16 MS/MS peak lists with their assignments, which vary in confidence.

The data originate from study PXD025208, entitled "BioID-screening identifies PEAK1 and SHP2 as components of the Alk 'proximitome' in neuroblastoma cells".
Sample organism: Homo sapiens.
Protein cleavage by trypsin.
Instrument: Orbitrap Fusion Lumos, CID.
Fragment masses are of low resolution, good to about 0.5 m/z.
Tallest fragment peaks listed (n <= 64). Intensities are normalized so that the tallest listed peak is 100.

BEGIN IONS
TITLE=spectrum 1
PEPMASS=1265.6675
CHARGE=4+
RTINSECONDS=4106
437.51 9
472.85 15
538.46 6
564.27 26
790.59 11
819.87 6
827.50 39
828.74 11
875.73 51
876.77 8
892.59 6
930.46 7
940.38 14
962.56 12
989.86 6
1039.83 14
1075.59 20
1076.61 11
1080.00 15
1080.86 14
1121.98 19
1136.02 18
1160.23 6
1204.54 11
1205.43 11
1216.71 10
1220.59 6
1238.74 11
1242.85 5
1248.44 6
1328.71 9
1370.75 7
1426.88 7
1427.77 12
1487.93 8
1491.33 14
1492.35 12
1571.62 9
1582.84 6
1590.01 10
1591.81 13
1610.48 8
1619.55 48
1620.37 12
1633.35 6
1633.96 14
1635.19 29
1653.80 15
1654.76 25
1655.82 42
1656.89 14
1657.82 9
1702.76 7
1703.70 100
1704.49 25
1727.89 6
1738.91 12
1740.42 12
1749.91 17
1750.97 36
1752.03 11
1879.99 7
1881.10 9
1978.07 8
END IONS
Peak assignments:
1703.70: b_27²⁺
875.73: y_10²⁺
1750.97: b_14
564.27: b_3
1654.76: b_26²⁺ or y_22²⁺
1075.59: b_8
1749.91: y_10
1653.80: b_13
1491.33: y_18²⁺ or b_23²⁺
1738.91: y_24²⁺
962.56: b_7
1076.61: b_8 iso1
790.59: b_5
1204.54: b_9
1216.71: b_21-H2O²⁺
1328.71: y_28³⁺
1978.07: y_12
1426.88: y_7
1702.76: y_23²⁺
538.46: b_8²⁺
1582.84: b_12
989.86: y_12²⁺
Interpretation: [TMTpro]-STAPETAIEC[Methylthio]TQAPAPASEDEK[TMTpro]VVVEPPEGEEK[TMTpro]VEK[TMTpro] selected as M+2 [high, 90%]
Modified residues: a TMTpro tag on the N-terminus, methylthio (MMTS) blocking on C10, a TMTpro tag on K22, a TMTpro tag on K33 and a TMTpro tag on K36 | Residues the ladder does not order: S1-A3, P4-E5, T6-A7, C10-Q12, A15-V24, V25-E26, P28-E29, G30-K36

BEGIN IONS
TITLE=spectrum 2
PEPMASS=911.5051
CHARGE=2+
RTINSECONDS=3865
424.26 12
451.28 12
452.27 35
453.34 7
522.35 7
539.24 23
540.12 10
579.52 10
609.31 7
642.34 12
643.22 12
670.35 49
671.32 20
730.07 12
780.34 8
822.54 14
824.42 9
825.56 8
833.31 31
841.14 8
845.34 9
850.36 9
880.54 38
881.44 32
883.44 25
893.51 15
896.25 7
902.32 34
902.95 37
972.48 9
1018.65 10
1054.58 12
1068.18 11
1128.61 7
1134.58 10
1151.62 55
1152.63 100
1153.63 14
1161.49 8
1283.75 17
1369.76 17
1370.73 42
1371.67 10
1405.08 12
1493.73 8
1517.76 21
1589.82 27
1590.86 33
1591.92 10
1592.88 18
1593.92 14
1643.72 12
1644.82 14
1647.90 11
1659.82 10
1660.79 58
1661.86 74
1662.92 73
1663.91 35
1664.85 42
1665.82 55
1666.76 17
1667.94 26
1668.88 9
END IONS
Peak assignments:
1151.62: y_8
670.35: b_3
902.95: precursor-NH3²⁺
452.27: b_1
902.32: precursor-H2O²⁺
1590.86: b_9 iso1
1589.82: b_9
539.24: b_2
671.32: b_3 iso1
1369.76: y_10
424.26: a_1
642.34: a_3
1054.58: y_7
540.12: b_2 iso1
1134.58: y_8-NH3
850.36: y_5
824.42: b_5
522.35: b_2-NH3
453.34: b_1 iso1
Interpretation: [TMTpro]-FSMPGFK[TMTpro]GEGR selected as M+1 [very high, 99%]
Modified residues: a TMTpro tag on the N-terminus and a TMTpro tag on K7 | Residues the ladder does not order: K7-E9, G10-R11

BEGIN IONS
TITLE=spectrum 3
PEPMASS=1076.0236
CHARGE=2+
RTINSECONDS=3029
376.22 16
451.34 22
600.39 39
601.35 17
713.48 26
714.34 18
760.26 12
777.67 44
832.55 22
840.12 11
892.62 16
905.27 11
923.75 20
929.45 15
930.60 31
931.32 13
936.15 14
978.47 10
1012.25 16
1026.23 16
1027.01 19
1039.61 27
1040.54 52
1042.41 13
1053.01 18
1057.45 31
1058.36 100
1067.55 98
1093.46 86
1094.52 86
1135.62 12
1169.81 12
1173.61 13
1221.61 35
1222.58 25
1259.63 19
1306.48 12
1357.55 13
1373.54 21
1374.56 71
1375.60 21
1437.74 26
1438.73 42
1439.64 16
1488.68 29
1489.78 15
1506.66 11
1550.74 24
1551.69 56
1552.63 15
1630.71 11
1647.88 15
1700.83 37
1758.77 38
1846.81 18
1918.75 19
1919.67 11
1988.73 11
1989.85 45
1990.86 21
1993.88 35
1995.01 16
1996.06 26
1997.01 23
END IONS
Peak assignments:
1093.46: b_8
1040.54: y_6-NH3
600.39: y_2
1221.61: b_9
1057.45: y_6
1488.68: y_10
1039.61: y_6-H2O
713.48: y_3
1437.74: b_11
1222.58: b_9 iso1
1550.74: b_12
451.34: y_1
1373.54: y_9
1259.63: y_8
601.35: y_2 iso1
376.22: b_1
1489.78: y_10 iso1
929.45: y_5
978.47: b_7
Interpretation: [TMTpro]-AQGTDNSDQSEIC[Methylthio]K[TMTpro] selected as M+1 [high, 95%]
Modified residues: a TMTpro tag on the N-terminus, methylthio (MMTS) blocking on C13 and a TMTpro tag on K14 | Residues the ladder does not order: Q2-T4, S10-E11

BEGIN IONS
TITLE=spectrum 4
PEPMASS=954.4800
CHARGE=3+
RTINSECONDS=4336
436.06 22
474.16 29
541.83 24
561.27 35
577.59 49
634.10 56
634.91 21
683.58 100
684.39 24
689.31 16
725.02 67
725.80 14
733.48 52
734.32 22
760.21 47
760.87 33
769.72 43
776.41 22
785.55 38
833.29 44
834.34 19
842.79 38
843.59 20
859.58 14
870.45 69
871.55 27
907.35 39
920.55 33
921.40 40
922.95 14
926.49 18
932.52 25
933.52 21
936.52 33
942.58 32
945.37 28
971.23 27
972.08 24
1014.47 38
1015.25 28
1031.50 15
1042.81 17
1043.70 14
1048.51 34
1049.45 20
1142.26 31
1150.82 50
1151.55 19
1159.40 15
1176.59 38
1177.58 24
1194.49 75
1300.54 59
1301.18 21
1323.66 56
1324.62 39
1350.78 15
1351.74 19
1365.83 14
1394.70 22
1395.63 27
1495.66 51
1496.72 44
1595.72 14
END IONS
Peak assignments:
683.58: b_10²⁺
1194.49: b_20²⁺
870.45: b_5
1300.54: b_22²⁺
634.10: b_9²⁺
1323.66: y_12
733.48: b_4
1495.66: y_14
1150.82: b_19²⁺
577.59: b_8²⁺
833.29: y_8
1496.72: y_14 iso1
769.72: b_12²⁺
907.35: b_14²⁺
1324.62: y_12 iso1
1176.59: y_11
842.79: b_13²⁺
1014.47: b_16²⁺
561.27: y_5
1048.51: y_10
920.55: y_9
474.16: y_4
871.55: b_5 iso1
971.23: b_15²⁺
541.83: b_7²⁺
1177.58: y_11 iso1
1394.70: y_13
734.32: b_4 iso1
776.41: y_7
436.06: b_5²⁺
1049.45: y_10 iso1
834.34: y_8 iso1
689.31: y_6
1031.50: y_10-NH3
1365.83: b_10
Interpretation: [TMTpro]-SPLMHPDALVTAFQQSGSQSPDSR selected as M+1 [very high, 98%]
Modified residues: a TMTpro tag on the N-terminus | Residues the ladder does not order: S1-M4, P6-D7, P21-D22, S23-R24

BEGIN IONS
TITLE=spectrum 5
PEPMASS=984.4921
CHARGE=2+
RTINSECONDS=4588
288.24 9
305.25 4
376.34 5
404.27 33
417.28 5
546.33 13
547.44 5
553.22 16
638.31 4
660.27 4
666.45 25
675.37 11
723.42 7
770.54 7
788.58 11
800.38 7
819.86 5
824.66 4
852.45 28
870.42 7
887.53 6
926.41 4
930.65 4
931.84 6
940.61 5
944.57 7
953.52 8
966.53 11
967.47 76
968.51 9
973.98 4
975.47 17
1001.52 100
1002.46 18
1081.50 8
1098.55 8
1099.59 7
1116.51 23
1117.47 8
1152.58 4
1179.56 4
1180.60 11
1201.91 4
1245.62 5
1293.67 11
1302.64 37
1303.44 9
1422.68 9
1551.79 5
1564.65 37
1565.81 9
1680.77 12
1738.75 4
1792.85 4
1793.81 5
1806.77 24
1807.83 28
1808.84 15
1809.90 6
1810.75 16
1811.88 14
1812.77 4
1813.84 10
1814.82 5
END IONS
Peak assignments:
1001.52: y_8
967.47: b_6
1564.65: y_13
1302.64: y_11
404.27: b_1
852.45: b_5
666.45: b_3
1116.51: y_9
1002.46: y_8 iso1
975.47: precursor-H2O²⁺
553.22: b_2
546.33: y_4
1680.77: b_12
1180.60: b_8
788.58: y_6
675.37: y_5
1293.67: b_9
1565.81: y_13 iso1
968.51: b_6 iso1
288.24: y_2
1422.68: b_10
1081.50: b_7
1098.55: y_9-H2O
1117.47: y_9 iso1
770.54: y_6-H2O
870.42: y_7-NH3
723.42: b_4
887.53: y_7
1245.62: y_10
376.34: a_1
417.28: y_3
547.44: y_4 iso1
1551.79: b_11
1152.58: a_8
638.31: a_3
Interpretation: [TMTpro]-VC[Methylthio]IGEN[Deamidated]NVIEEEIR [high, 85%]; else [TMTpro]-VC[Methylthio]IGENN[Deamidated]VIEEEIR [very low, 15%]
Modified residues: a TMTpro tag on the N-terminus, methylthio (MMTS) blocking on C2 and deamidation on N6 | Residues the ladder does not order: I13-R14

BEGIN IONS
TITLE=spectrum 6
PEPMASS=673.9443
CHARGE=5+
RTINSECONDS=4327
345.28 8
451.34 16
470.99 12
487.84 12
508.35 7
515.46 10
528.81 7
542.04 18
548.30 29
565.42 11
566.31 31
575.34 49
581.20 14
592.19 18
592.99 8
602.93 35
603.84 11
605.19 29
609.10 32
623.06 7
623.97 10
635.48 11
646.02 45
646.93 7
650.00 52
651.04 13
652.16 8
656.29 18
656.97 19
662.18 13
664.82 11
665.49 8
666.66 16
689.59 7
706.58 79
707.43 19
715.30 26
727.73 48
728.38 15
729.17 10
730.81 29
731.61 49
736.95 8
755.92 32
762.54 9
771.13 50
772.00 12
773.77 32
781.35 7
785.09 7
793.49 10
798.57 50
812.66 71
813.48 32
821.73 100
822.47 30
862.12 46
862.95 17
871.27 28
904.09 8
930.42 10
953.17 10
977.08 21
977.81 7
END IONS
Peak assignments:
821.73: y_11²⁺
706.58: y_9²⁺
812.66: b_12²⁺ or b_5
650.00: y_8²⁺
771.13: y_10²⁺ or y_16³⁺
862.12: b_13²⁺
730.81: b_11²⁺
871.27: y_12²⁺
977.08: b_15²⁺
656.29: b_10²⁺
581.20: y_12³⁺
470.99: b_7²⁺ or y_5²⁺
345.28: y_3
508.35: y_4
Interpretation: [TMTpro]-VHSPSGALEEC[Methylthio]YVTEIDQDK[TMTpro]YAVR selected as M+2 [very high, 98%]
Modified residues: a TMTpro tag on the N-terminus, methylthio (MMTS) blocking on C11 and a TMTpro tag on K20 | Residues the ladder does not order: V1-E10, T14-E15, D17-K20, A22-R24

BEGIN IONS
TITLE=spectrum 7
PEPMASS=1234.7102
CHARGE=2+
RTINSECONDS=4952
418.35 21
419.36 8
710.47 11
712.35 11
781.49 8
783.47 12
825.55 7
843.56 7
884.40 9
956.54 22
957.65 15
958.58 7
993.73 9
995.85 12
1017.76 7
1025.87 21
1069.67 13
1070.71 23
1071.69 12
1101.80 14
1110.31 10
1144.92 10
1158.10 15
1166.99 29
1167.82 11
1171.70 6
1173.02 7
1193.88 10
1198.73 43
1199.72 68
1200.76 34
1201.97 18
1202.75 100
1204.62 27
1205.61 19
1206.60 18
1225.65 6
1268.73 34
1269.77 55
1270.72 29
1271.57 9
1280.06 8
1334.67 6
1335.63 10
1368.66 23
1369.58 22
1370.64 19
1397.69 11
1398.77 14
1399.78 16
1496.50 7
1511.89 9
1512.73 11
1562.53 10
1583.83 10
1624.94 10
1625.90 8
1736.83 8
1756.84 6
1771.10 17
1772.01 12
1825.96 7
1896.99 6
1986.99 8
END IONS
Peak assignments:
1198.73: b_9
1268.73: y_9
956.54: b_7
418.35: b_1
957.65: b_7 iso1
1069.67: b_8
783.47: y_4
1397.69: y_10
712.35: y_3 or b_5-H2O
884.40: y_5
419.36: b_1 iso1
825.55: b_6-H2O
843.56: b_6
1171.70: y_8
Interpretation: [TMTpro]-LPGASLLLEPSSLTANM[Oxidation]K[TMTpro] selected as M+2 [high, 85%]; else none of these [very low, 15%]
Modified residues: a TMTpro tag on the N-terminus, oxidation on M17 and a TMTpro tag on K18 | Residues the ladder does not order: P2-L6, S11-L13, A15-K18

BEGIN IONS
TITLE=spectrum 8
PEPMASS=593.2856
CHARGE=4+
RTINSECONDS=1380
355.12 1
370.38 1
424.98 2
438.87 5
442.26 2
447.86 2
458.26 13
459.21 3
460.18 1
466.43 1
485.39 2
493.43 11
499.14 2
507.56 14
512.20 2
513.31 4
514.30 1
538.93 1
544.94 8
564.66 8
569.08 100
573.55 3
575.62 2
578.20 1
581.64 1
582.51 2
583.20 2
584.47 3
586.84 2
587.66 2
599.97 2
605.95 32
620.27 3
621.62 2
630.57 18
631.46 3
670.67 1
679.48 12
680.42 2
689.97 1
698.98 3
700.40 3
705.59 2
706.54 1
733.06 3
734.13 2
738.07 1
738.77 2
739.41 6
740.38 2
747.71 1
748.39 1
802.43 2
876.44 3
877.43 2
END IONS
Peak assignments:
569.08: precursor-H3PO4⁴⁺
605.95: b_14-H3PO4³⁺
630.57: y_12-H3PO4²⁺ or y_11²⁺
507.56: b_6²⁺
458.26: y_4
679.48: y_12²⁺
739.41: b_4
513.31: b_2
459.21: y_4 iso1
698.98: y_13-H3PO4²⁺
740.38: b_4 iso1
442.26: b_1
514.30: b_2 iso1
Interpretation: [TMTpro]-HAPEHHPGHGDRLS[Phospho]PGER [high, 90%]
Modified residues: a TMTpro tag on the N-terminus and phosphorylation on S14 | Residues the ladder does not order: P3-E4, P7-S14, P15-R18

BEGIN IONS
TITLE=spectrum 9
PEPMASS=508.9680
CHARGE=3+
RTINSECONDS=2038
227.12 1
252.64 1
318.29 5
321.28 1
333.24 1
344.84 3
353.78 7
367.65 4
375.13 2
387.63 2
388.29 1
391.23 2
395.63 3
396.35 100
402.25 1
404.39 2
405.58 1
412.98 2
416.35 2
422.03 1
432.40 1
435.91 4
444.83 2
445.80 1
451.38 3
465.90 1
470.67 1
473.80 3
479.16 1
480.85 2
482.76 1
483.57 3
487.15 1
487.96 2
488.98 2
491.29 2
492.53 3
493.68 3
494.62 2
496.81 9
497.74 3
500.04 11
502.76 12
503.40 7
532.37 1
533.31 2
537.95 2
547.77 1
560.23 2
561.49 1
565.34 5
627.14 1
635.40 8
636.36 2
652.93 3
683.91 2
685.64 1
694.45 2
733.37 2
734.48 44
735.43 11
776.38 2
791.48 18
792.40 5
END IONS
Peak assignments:
396.35: y_4²⁺
734.48: b_4
791.48: y_4
735.43: b_4 iso1
635.40: b_3
792.40: y_4 iso1
318.29: b_3²⁺
565.34: y_2
451.38: y_1
694.45: y_3
537.95: b_7²⁺
416.35: b_5²⁺
636.36: b_3 iso1
Interpretation: SDK[TMTpro]VPENK[TMTpro] [very high, 98%]
Modified residues: a TMTpro tag on K3 and a TMTpro tag on K8 | Residues the ladder does not order: S1-K3

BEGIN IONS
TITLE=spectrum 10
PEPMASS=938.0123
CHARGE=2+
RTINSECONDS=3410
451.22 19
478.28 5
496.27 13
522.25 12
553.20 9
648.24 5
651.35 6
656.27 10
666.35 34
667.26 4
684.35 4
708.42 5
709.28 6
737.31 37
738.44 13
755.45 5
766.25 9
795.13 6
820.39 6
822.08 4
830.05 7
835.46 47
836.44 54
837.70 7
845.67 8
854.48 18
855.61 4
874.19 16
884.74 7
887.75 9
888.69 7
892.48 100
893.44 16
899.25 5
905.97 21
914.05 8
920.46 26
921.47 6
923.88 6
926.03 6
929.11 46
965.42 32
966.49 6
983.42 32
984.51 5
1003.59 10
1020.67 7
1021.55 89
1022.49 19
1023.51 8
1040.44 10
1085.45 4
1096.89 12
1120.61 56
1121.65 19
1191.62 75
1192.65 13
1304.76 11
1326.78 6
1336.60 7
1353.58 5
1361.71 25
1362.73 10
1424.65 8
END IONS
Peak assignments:
892.48: y_6
1021.55: y_7
1191.62: y_9
1120.61: y_8
836.44: b_11-H2O
835.46: y_5
929.11: precursor-H2O²⁺
666.35: b_9-H2O
965.42: b_12-H2O
983.42: b_12
1361.71: y_11
1121.65: y_8 iso1
451.22: y_1
854.48: b_11
874.19: y_16²⁺
893.44: y_6 iso1
496.27: b_7-H2O
1192.65: y_9 iso1
738.44: y_4
522.25: y_2
1304.76: y_10
1003.59: y_7-H2O
1040.44: b_13
1362.73: y_11 iso1
553.20: b_8-H2O
845.67: y_15²⁺
1424.65: b_17
1336.60: b_16-NH3
795.13: y_14²⁺
651.35: y_3
984.51: b_12 iso1
755.45: b_10
1353.58: b_16
855.61: b_11 iso1
684.35: b_9
667.26: b_9-H2O iso1
Interpretation: GAGTGGLGLAVEGPSEAK[TMTpro] [very high, 99%]
Modified residues: a TMTpro tag on K18 | Residues the ladder does not order: G1-A2, G5-L7

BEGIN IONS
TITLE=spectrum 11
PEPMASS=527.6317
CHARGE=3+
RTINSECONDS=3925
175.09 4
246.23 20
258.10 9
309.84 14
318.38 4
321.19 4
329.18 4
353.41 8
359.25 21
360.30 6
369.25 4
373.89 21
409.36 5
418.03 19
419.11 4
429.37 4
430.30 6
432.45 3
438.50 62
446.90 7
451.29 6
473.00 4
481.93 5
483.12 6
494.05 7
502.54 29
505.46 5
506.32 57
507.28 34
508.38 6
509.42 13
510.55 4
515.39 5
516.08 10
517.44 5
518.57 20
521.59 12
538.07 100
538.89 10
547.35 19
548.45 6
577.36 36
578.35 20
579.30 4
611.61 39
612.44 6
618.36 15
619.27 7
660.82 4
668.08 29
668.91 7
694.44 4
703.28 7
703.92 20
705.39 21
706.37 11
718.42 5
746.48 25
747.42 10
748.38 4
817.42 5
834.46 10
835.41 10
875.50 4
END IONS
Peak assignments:
538.07: b_7²⁺
438.50: b_5²⁺
506.32: y_4
611.61: b_8²⁺
577.36: y_5
668.08: b_9²⁺
502.54: b_6²⁺
746.48: b_4
373.89: b_4²⁺
705.39: y_6
359.25: y_3
246.23: y_2
547.35: b_2
418.03: y_7²⁺
618.36: b_3
309.84: b_3²⁺
521.59: precursor-H2O³⁺
706.37: y_6 iso1
834.46: y_7
747.42: b_4 iso1
353.41: y_6²⁺
619.27: b_3 iso1
548.45: b_2 iso1
360.30: y_3 iso1
481.93: y_8²⁺
517.44: y_9²⁺
817.42: y_7-NH3
718.42: a_4
875.50: b_5
175.09: y_1
Interpretation: [TMTpro]-LEAQEQAFLAR selected as M+1 [very high, 99%]
Modified residues: a TMTpro tag on the N-terminus | Residues the ladder does not order: L1-E2

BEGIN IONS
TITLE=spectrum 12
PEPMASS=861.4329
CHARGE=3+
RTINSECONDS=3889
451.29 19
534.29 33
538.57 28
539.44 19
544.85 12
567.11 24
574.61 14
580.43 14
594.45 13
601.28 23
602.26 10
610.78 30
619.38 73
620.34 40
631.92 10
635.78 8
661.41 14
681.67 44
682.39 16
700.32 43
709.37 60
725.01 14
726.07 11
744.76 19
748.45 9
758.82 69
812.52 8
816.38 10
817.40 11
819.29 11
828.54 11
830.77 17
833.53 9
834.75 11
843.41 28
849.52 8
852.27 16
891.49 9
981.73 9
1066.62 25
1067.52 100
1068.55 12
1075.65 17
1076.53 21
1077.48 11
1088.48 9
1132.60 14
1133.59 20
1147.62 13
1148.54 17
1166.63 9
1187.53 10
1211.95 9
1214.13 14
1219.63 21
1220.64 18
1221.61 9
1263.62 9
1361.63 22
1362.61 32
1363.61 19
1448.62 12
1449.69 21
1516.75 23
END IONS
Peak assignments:
619.38: y_3
681.67: b_10²⁺
610.78: y_9²⁺
601.28: y_9-H2O²⁺ or y_3-H2O
1361.63: b_10
1219.63: y_9
1076.53: b_7
451.29: y_1
1220.64: y_9 iso1
1075.65: y_7
725.01: b_11²⁺
1132.60: y_8
1147.62: b_8
1448.62: b_11
819.29: b_4
1077.48: b_7 iso1
631.92: b_9²⁺
748.45: y_4
981.73: b_16²⁺
Interpretation: [TMTpro]-AEQWADAADVSGPDDEPAK[TMTpro] selected as M+2 [very high, 98%]
Modified residues: a TMTpro tag on the N-terminus and a TMTpro tag on K19 | Residues the ladder does not order: A1-W4, A5-A7, P13-D15, P17-A18

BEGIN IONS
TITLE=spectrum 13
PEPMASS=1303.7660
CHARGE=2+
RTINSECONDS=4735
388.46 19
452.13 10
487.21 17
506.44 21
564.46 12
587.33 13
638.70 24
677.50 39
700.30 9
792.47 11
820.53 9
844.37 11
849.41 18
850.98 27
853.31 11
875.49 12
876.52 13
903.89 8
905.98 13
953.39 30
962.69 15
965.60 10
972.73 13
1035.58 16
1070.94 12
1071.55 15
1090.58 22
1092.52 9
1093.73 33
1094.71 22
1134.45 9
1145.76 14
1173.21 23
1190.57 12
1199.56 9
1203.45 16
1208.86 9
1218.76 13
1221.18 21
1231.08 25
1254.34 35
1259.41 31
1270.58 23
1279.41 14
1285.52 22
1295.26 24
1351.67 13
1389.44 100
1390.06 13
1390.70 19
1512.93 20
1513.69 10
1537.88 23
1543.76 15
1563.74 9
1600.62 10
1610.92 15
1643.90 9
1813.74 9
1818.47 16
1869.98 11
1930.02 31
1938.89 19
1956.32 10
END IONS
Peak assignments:
677.50: y_3
1093.73: y_7
1270.58: b_6
1094.71: y_7 iso1
1512.93: b_8
849.41: y_5
962.69: y_6
1070.94: b_4
564.46: y_2
792.47: y_4
1643.90: b_9
1199.56: b_5
Interpretation: [TMTpro]-K[TMTpro]AYVEANQMLGDLIK[TMTpro] selected as M+1 [high, 90%]
Modified residues: a TMTpro tag on the N-terminus, a TMTpro tag on K1 and a TMTpro tag on K15 | Residues the ladder does not order: K1-V4, N7-Q8, I14-K15

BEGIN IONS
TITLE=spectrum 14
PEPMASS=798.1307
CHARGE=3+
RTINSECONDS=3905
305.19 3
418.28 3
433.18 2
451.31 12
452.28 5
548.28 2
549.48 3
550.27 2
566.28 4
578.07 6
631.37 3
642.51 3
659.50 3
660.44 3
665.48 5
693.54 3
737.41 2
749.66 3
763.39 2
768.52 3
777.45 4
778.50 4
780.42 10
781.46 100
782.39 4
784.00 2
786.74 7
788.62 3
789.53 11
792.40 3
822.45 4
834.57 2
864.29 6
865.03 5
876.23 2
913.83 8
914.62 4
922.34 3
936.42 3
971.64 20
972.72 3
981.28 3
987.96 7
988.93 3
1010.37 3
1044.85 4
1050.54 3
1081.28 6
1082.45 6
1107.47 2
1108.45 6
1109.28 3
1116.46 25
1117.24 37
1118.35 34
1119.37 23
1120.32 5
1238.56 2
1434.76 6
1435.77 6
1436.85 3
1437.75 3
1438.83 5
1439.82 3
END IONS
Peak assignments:
451.31: y_1
1108.45: b_8
665.48: y_3
566.28: y_2
418.28: b_1
1109.28: b_8 iso1
Interpretation: [TMTpro]-LMSLANSSEGK[TMTpro]VDK[TMTpro] selected as M+1 [low, 50%]; else [TMTpro]-LMSLAN[Deamidated]SSEGK[TMTpro]VDK[TMTpro] [very low, 35%]

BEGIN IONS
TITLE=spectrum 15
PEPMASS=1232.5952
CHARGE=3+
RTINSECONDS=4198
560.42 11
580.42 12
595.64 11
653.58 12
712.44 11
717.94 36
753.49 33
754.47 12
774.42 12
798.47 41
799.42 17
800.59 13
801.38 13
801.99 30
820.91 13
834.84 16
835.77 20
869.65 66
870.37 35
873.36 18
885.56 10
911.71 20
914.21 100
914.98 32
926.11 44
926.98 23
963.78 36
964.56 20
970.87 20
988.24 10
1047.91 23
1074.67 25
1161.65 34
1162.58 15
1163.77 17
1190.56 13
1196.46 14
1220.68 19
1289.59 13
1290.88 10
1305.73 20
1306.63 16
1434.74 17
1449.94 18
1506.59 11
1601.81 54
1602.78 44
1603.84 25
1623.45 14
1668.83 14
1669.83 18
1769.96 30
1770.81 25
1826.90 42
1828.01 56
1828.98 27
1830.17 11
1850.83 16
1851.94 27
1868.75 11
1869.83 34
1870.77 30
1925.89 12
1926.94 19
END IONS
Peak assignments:
914.21: y_14²⁺
1828.01: y_14 iso1
1601.81: y_11
1602.78: y_11 iso1
926.11: b_14-H2O²⁺
1826.90: y_14
798.47: y_4
717.94: b_10²⁺
963.78: b_15²⁺
1161.65: y_7
753.49: b_11²⁺
1769.96: y_13
1770.81: y_13 iso1
1074.67: y_6
1047.91: b_17²⁺
1305.73: b_9
970.87: y_15²⁺
1669.83: b_12 iso1
873.36: b_5
799.42: y_4 iso1
1434.74: b_10
1850.83: b_14-H2O
1306.63: b_9 iso1
834.84: b_12²⁺
1162.58: y_7 iso1
1668.83: b_12
1289.59: y_8
1190.56: b_8
1925.89: b_15
653.58: b_9²⁺
580.42: y_2
774.42: b_4
1868.75: b_14
560.42: b_7²⁺
885.56: y_13²⁺
Interpretation: [TMTpro]-NSMHVDMADEAYSIGPAPSQQSYLSMEK[TMTpro] selected as M+1 [high, 90%]
Modified residues: a TMTpro tag on the N-terminus and a TMTpro tag on K28 | Residues the ladder does not order: N1-H4, D6-M7, P16-A17, P18-Q20, Y23-L24, S25-M26, E27-K28

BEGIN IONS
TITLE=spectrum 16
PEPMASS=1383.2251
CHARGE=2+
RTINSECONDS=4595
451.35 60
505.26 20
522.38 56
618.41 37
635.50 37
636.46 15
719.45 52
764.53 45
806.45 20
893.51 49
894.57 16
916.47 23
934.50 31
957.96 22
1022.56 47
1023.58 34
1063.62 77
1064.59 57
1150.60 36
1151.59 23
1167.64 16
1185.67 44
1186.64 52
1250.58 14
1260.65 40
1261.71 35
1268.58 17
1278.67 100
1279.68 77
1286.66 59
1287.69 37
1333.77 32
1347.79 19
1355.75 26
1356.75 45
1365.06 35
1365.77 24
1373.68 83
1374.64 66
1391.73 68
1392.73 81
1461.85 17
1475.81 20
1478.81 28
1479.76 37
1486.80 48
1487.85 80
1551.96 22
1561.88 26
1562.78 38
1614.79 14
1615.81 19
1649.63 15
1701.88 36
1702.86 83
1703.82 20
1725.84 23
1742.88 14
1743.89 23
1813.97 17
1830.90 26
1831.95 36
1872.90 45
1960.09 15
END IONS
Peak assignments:
1278.67: b_9
1373.68: y_9
1063.62: b_7
1279.68: b_9 iso1
1391.73: b_10
1374.64: y_9 iso1
451.35: y_1
1286.66: y_8
1064.59: b_7 iso1
522.38: y_2
719.45: b_4
893.51: y_5
1486.80: y_10
1022.56: y_6
764.53: y_4
1185.67: y_7
1260.65: b_9-H2O
1562.78: b_12-NH3
635.50: y_3
1287.69: y_8 iso1
618.41: b_3
1701.88: y_12
1150.60: b_8
1831.95: y_13 iso1
1261.71: b_9-H2O iso1
1023.58: y_6 iso1
934.50: b_6
1478.81: b_11
1561.88: b_12-H2O
1355.75: y_9-H2O
1830.90: y_13
1725.84: b_13-NH3
1151.59: b_8 iso1
806.45: b_5
505.26: b_2
1461.85: b_11-NH3
1813.97: y_13-NH3
894.57: y_5 iso1
1167.64: y_7-H2O
636.46: y_3 iso1
1614.79: y_11
1742.88: b_13
Interpretation: [TMTpro]-AELTSQESQISTYEEELAK[TMTpro] selected as M+1 [very high, 99%]
Modified residues: a TMTpro tag on the N-terminus and a TMTpro tag on K19 | Residues the ladder does not order: A1-E2